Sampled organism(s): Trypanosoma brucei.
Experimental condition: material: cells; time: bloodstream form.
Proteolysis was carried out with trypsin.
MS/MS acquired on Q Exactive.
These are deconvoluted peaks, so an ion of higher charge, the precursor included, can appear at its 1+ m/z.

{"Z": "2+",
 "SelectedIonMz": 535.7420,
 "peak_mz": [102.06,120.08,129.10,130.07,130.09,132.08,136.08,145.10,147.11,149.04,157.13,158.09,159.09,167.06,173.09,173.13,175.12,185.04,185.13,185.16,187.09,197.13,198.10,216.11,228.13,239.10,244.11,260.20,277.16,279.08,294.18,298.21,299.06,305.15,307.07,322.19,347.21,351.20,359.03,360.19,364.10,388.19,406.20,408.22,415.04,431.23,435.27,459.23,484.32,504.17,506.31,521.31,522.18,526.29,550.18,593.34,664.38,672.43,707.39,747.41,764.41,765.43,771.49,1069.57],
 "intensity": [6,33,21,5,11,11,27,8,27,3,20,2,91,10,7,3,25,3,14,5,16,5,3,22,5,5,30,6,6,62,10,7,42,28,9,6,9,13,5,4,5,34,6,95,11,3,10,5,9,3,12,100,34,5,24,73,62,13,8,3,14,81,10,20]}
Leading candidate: C(pyrocam)YGWIGGFK (75%)
Precursor neutral mass: 1069.469 Da
Peak labels: {"imm(F)": 120.08, "y1-H2O": 129.10, "y1-NH3": 130.09, "imm(Y)": 136.08, "y1": 147.11, "imm(W)": 159.09, "int(GW-CO)": 216.11, "int(IGG)": 228.13, "int(GW)": 244.11, "y2-NH3": 277.16, "a2": 279.08, "y2": 294.18, "b2": 307.07, "y3": 351.20, "b3": 364.10, "y4": 408.22, "y5": 521.31, "a4": 522.18, "b4": 550.18, "y6": 707.39, "y7": 764.41}